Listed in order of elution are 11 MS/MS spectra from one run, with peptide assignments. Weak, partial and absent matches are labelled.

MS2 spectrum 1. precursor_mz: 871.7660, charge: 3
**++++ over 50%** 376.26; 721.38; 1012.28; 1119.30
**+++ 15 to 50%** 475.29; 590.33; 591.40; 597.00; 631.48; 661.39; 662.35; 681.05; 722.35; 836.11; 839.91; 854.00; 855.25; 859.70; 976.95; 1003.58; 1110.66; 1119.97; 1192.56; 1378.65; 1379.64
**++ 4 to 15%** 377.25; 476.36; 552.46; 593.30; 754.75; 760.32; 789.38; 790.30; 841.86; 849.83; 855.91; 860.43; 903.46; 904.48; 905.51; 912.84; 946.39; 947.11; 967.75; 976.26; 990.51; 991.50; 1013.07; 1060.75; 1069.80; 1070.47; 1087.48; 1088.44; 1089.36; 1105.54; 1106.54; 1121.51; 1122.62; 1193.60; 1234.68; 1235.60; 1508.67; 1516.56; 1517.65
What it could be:
- [TMT6plex]-SFEQPSSEASVEDSNQADVK[TMT6plex] picked at isotope +1 | 98%
Observed mass: 2612.276 Da (M+1 peak)
Ions assigned: 1119.30 -> b19^2, 376.26 -> y1, 1012.28 -> b17^2, 721.38 -> b4, 681.05 -> b11-18^2, 661.39 -> y4, 1378.65 -> b11, 590.33 -> y3, 475.29 -> y2, 722.35 -> b4 isotope, 631.48 -> b10-18^2, 662.35 -> y4 isotope, 855.25 -> b14^2, 597.00 -> b9^2, 1192.56 -> b9, 903.46 -> y6, 1234.68 -> y9, 377.25 -> y1 isotope, 1121.51 -> b8, 1105.54 -> y8, 789.38 -> y5, 1235.60 -> y9 isotope, 754.75 -> b12^2, 990.51 -> y7, 593.30 -> b3, 1069.80 -> b18^2, 904.48 -> y6 isotope, 1088.44 -> y8-17, 476.36 -> y2 isotope, 1122.62 -> b8 isotope, 991.50 -> y7 isotope, 946.39 -> y16^2, 1087.48 -> y8-18

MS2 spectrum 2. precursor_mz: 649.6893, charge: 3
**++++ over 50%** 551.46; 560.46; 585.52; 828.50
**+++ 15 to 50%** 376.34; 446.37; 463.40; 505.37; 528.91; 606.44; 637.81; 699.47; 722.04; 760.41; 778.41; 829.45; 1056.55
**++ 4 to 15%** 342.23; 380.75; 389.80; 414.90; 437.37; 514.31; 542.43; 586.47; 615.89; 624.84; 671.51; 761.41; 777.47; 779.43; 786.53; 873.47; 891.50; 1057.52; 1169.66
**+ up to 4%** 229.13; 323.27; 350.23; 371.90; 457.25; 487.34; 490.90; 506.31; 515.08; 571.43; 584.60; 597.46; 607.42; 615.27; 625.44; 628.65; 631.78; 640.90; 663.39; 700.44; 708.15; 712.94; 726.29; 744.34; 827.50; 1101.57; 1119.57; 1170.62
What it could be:
- [TMT6plex]-EQVLEPMLN[Deamidated]GTEK[TMT6plex] | 99%
Observed mass: 1946.046 Da
Ions assigned: 828.50 -> b5, 560.46 -> y8^2, 551.46 -> y8-18^2, 585.52 -> b8^2, 778.41 -> y5, 760.41 -> y5-18, 528.91 -> b7^2, 1056.55 -> b7, 505.37 -> y2, 463.40 -> b6^2, 376.34 -> y1, 829.45 -> b5 isotope, 722.04 -> b11^2 or y11-18^2, 606.44 -> y3, 699.47 -> b4, 446.37 -> y6^2, 1169.66 -> b8, 437.37 -> y6-18^2, 777.47 -> b12-18^2, 389.80 -> y5^2, 779.43 -> y5 isotope, 624.84 -> y9^2, 1057.52 -> b7 isotope, 615.89 -> y9-18^2, 891.50 -> y6, 1119.57 -> y8, 1170.62 -> b8 isotope, 712.94 -> b11-18^2, 607.42 -> y3 isotope, 663.39 -> y4, 700.44 -> b4 isotope, 506.31 -> y2 isotope

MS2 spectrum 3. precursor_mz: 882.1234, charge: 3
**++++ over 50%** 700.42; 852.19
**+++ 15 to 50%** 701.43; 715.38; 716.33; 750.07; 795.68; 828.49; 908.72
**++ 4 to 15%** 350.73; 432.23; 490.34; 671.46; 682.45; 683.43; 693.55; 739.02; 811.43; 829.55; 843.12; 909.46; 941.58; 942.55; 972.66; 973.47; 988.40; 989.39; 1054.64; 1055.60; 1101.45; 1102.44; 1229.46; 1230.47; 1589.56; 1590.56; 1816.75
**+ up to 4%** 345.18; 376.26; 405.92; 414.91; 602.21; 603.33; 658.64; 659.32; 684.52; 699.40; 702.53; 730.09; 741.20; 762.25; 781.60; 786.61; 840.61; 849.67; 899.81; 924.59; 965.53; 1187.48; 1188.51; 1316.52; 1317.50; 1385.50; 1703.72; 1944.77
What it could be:
- [TMT6plex]-DSPGEPC[Carbamidomethyl]SQ[Deamidated]EC[Carbamidomethyl]IILQPLNK[TMT6plex] | 60%
- [TMT6plex]-DSPGEPC[Carbamidomethyl]SQEC[Carbamidomethyl]IILQPLNK[TMT6plex] picked at isotope +1 | 30%
Deamidation and a 13C precursor both add about 1 Da.
Observed mass: 2643.348 Da
Ions assigned, assuming the first: 700.42 -> y4, 852.19 -> b13^2, 715.38 -> b5, 701.43 -> y4 isotope, 908.72 -> b14^2, 795.68 -> b12^2, 828.49 -> y5, 716.33 -> b5 isotope, 972.66 -> b15^2, 829.55 -> y5 isotope, 739.02 -> b11^2, 941.58 -> y6, 942.55 -> y6 isotope, 1590.56 -> b12, 683.43 -> y4-17, 432.23 -> b2, 682.45 -> y4-18, 811.43 -> y5-17, 490.34 -> y2, 1054.64 -> y7, 1816.75 -> b14, 350.73 -> y4^2, 414.91 -> y5^2, 1944.77 -> b15, 1703.72 -> b13, 1188.51 -> b9, 345.18 -> b1, 376.26 -> y1, 603.33 -> y3, 965.53 -> y14^2, 659.32 -> b10^2, 924.59 -> y6-17

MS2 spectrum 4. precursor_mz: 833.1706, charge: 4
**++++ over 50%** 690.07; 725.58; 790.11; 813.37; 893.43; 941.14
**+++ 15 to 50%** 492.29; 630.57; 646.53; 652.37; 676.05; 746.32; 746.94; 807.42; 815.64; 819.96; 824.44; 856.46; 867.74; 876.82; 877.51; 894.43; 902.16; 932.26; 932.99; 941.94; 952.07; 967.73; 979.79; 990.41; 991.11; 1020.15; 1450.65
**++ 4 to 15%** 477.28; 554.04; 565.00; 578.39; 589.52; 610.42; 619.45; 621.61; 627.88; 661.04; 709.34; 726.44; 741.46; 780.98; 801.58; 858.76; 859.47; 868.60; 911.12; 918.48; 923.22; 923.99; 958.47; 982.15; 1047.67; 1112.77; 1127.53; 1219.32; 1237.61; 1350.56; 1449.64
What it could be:
- [TMT6plex]-VYC[Carbamidomethyl]GPSPSC[Carbamidomethyl]LVQSSSLSNAHIDYTTK[TMT6plex] | 99%
Observed mass: 3328.653 Da
Ions assigned: 941.14 -> y15^2, 690.07 -> y10^2, 725.58 -> b11^2, 790.11 -> y12^2, 893.43 -> b6, 813.37 -> y20^3, 676.05 -> b10^2, 876.82 -> y14^2 or b14^2, 646.53 -> y9^2, 492.29 -> b2, 1020.15 -> b17^2, 894.43 -> b6 isotope, 990.41 -> b7 or y16^2, 652.37 -> b3, 856.46 -> y5, 1450.65 -> b11 isotope, 1219.32 -> y20^2, 477.28 -> y2, 1449.64 -> b11, 589.52 -> y8^2, 1350.56 -> b10, 554.04 -> y7^2, 578.39 -> y3, 911.12 -> b15-18^2, 627.88 -> y15^3, 709.34 -> b4, 741.46 -> y4, 1112.77 -> b19^2, 1127.53 -> y18^2, 1237.61 -> b9 or b21^2

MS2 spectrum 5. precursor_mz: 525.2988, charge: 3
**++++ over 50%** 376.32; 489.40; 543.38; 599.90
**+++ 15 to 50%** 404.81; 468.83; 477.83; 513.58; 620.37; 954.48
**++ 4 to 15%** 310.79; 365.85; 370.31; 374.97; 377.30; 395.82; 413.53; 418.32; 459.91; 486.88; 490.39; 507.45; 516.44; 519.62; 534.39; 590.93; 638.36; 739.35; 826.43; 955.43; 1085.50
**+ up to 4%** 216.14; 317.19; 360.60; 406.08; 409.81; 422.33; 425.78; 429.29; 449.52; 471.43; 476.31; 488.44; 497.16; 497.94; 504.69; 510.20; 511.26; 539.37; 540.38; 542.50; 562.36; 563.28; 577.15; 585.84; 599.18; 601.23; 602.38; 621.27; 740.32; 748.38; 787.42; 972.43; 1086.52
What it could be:
- [TMT6plex]-NFFTSQMIK[TMT6plex] | 98%
Observed mass: 1572.875 Da; Specificity: one end was not made by the enzyme
Ions assigned: 599.90 -> b8^2, 543.38 -> b7^2, 376.32 -> y1, 489.40 -> y2, 477.83 -> b6^2, 468.83 -> y6^2 or b6-18^2, 620.37 -> y3, 954.48 -> b6, 404.81 -> b5-18^2, 739.35 -> b4, 519.62 -> precursor-18^3, 370.31 -> b4^2, 374.97 -> y4^2, 490.39 -> y2 isotope, 1085.50 -> b7, 638.36 -> b3, 590.93 -> b8-18^2, 377.30 -> y1 isotope, 955.43 -> b6 isotope, 826.43 -> b5, 418.32 -> y5^2, 740.32 -> b4 isotope, 748.38 -> y4, 471.43 -> y2-18, 1086.52 -> b7 isotope

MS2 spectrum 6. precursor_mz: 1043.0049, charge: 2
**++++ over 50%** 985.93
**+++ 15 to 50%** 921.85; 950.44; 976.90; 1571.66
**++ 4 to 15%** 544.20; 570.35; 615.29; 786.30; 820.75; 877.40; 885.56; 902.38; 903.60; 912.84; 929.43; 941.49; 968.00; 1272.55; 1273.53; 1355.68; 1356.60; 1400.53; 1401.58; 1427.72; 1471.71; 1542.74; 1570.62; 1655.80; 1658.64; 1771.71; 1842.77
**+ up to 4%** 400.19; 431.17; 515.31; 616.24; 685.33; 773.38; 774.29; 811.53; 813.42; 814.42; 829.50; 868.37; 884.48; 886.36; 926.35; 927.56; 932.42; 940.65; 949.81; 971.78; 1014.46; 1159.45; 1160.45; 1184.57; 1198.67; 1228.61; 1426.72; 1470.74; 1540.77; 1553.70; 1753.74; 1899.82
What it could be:
- DDAELAGTEEQLQGLSLAGAP | 90%
Observed mass: 2083.995 Da
Ions assigned: 1570.62 -> b15, 615.29 -> b6, 1400.53 -> b13, 1542.74 -> a15, 544.20 -> b5, 1272.55 -> b12, 902.38 -> b9, 773.38 -> b8, 1553.70 -> b15-17, 884.48 -> b9-18, 515.31 -> y6, 616.24 -> b6 isotope, 1470.74 -> y15, 1159.45 -> b11, 685.33 -> y8, 926.35 -> y10, 431.17 -> b4, 813.42 -> y9, 1753.74 -> b17-17, 774.29 -> b8 isotope

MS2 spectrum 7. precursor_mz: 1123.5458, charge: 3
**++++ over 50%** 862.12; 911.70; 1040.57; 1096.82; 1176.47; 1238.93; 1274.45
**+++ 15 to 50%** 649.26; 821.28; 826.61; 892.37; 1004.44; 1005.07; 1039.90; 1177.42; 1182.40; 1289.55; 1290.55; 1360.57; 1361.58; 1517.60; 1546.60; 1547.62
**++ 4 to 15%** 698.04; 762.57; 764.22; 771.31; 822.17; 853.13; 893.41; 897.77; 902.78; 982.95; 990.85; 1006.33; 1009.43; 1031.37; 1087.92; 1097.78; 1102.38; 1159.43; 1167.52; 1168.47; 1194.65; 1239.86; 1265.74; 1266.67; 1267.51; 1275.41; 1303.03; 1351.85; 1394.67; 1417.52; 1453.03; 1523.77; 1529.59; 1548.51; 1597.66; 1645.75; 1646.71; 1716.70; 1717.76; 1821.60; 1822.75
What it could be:
- [TMT6plex]-LLNSEHEDVQEQAVWALGNIAGDNAEC[Carbamidomethyl]R picked at isotope +1 | 70%
- [TMT6plex]-LLNSEHEDVQEQAVWALGN[Deamidated]IAGDNAEC[Carbamidomethyl]R | 25%
Deamidation and a 13C precursor both add about 1 Da.
Observed mass: 3367.616 Da (M+1 peak)
Ions assigned, assuming the first: 911.70 -> b14^2, 862.12 -> b13^2, 1238.93 -> b20^2, 1274.45 -> b21^2, 1176.47 -> y11, 1096.82 -> b17^2, 1360.57 -> y13, 892.37 -> y8, 821.28 -> y7, 1039.90 -> b16^2, 1177.42 -> y11 isotope, 1182.40 -> b19^2, 826.61 -> b12^2, 1546.60 -> y14, 1547.62 -> y14 isotope, 1289.55 -> y12, 1361.58 -> y13 isotope, 1004.44 -> b15^2, 1517.60 -> b26^2, 649.26 -> y5, 1290.55 -> y12 isotope, 893.41 -> y8 isotope, 1266.67 -> b9, 698.04 -> b10^2, 1102.38 -> y10-17, 762.57 -> b11^2, 822.17 -> y7 isotope, 1453.03 -> b25^2, 1417.52 -> b24^2, 1087.92 -> b17-18^2 or b17-17^2, 1159.43 -> y11-17, 764.22 -> y6, 1267.51 -> b9 isotope, 1394.67 -> b10, 1009.43 -> y27^3, 1167.52 -> b8, 1716.70 -> y16, 1645.75 -> y15, 1717.76 -> y16 isotope, 1523.77 -> b11, 1529.59 -> y14-17

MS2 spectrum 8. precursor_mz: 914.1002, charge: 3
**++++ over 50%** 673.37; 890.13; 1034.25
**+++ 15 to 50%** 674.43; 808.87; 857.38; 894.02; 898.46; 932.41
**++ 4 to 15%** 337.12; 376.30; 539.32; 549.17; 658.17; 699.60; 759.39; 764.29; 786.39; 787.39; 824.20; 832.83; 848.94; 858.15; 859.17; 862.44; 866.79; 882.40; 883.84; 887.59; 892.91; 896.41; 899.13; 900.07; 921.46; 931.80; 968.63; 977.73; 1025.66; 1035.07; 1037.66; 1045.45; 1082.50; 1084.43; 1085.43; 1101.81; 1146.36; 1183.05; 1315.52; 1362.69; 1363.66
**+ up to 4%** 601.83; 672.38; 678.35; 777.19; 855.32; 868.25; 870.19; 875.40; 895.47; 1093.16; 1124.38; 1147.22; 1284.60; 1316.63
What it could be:
- [TMT6plex]-GVYEGWYC[Carbamidomethyl]ASDEC[Carbamidomethyl]FLPEAK[TMT6plex] picked at isotope +1 | 90%
Observed mass: 2739.279 Da (M+1 peak)
Ions assigned: 673.37 -> y4, 1034.25 -> b15^2, 674.43 -> y4 isotope, 977.73 -> b14^2, 786.39 -> y5, 376.30 -> y1, 824.20 -> b12^2, 921.46 -> b6, 1315.52 -> b9, 1082.50 -> b16^2, 1084.43 -> b7, 759.39 -> b11^2, 787.39 -> y5 isotope, 549.17 -> b3, 678.35 -> b4, 1316.63 -> b9 isotope

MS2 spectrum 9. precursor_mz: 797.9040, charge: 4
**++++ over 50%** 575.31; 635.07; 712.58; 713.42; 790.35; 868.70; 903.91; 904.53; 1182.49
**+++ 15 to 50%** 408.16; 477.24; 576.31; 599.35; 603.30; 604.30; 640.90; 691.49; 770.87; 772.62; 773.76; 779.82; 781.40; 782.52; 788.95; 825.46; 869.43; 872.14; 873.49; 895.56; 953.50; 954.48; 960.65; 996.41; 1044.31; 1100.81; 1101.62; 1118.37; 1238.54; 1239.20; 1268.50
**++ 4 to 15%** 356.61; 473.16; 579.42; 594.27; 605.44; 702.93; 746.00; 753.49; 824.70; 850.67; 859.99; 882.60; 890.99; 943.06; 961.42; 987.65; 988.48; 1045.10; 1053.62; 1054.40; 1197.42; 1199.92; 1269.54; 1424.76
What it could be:
- [TMT6plex]-DQMWYEDALASSHPIILYLHGNAGTR picked at isotope +1 | 99%
Observed mass: 3187.587 Da (M+1 peak)
Ions assigned: 868.70 -> y16^2, 903.91 -> y17^2, 1182.49 -> b18^2, 575.31 -> y6, 790.35 -> b4, 1100.81 -> b17^2, 781.40 -> y14^2, 960.65 -> y18^2, 604.30 -> b3, 825.46 -> y8, 1268.50 -> b8, 996.41 -> y19^2, 603.30 -> y17^3, 873.49 -> b13-18^2, 1101.62 -> y10, 691.49 -> b9^2, 1044.31 -> b16^2, 953.50 -> b5, 772.62 -> y14-18^2, 1118.37 -> y21^2, 640.90 -> y18^3, 1238.54 -> b19^2, 954.48 -> b5 isotope, 579.42 -> y16^3, 1269.54 -> b8 isotope, 1424.76 -> y13, 882.60 -> b13^2, 605.44 -> b3 isotope, 987.65 -> b15^2, 1053.62 -> y20^2, 988.48 -> y9, 702.93 -> y20^3, 1199.92 -> y22^2, 473.16 -> b2, 1197.42 -> b7, 746.00 -> y21^3

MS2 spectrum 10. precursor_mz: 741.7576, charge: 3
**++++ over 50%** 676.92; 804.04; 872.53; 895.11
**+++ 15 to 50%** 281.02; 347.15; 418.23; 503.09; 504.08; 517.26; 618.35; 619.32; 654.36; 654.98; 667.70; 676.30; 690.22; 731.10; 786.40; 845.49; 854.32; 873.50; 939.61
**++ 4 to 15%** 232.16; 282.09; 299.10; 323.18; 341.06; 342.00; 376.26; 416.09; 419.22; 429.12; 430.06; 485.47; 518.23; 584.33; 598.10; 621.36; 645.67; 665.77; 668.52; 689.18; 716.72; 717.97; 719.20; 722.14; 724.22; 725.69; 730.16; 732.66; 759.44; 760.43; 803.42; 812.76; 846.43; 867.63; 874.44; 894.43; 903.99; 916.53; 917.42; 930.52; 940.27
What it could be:
- [TMT6plex]-LVTTDLPPQLANLTVAN[Deamidated]GR | 95%
Observed mass: 2222.251 Da
Ions assigned: 872.53 -> b6, 418.23 -> y4, 618.35 -> y6, 845.49 -> y8, 690.22 -> b11^2, 654.36 -> b10^2, 676.30 -> y13^2, 854.32 -> b14^2, 517.26 -> y5, 347.15 -> y3, 803.42 -> b13^2, 916.53 -> y9, 846.43 -> y8 isotope, 598.10 -> b9^2, 903.99 -> b15^2, 419.22 -> y4 isotope, 232.16 -> y2, 759.44 -> b5, 917.42 -> y9 isotope, 518.23 -> y5 isotope

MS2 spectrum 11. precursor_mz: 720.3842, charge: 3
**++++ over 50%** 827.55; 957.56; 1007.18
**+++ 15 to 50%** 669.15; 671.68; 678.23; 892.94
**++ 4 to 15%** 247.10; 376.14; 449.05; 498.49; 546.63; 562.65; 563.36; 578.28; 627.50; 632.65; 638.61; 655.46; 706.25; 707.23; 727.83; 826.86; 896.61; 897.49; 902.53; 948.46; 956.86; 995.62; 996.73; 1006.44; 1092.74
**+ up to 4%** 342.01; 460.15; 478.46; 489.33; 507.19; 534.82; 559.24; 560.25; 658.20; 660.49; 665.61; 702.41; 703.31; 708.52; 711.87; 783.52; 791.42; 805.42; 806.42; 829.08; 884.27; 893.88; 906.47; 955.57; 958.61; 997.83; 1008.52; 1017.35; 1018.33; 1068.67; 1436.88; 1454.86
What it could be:
- [TMT6plex]-PLTLELVEETVQAMEVE | 90%
Observed mass: 2158.131 Da
Ions assigned: 892.94 -> b14^2, 669.15 -> b10-18^2, 678.23 -> b10^2, 826.86 -> b13^2, 995.62 -> b7, 948.46 -> b15-18^2 or b15-17^2, 498.49 -> b7^2, 996.73 -> b7 isotope, 706.25 -> y6, 956.86 -> b15^2, 727.83 -> b11^2, 627.50 -> b9^2, 247.10 -> y2, 896.61 -> b6, 376.14 -> y3, 578.28 -> y5, 783.52 -> b5, 507.19 -> y4, 805.42 -> y7, 791.42 -> b12^2, 906.47 -> y8

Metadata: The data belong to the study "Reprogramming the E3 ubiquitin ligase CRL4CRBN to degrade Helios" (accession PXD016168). Taxon: Homo sapiens. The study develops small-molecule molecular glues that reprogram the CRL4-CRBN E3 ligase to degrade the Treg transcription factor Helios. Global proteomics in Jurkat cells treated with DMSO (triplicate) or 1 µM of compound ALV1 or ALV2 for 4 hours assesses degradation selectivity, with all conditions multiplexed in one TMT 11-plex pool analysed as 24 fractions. The sample was digested using trypsin. Data were collected with CID fragmentation on Orbitrap Fusion Lumos. MS2 resolution: low (0.5 m/z tolerance).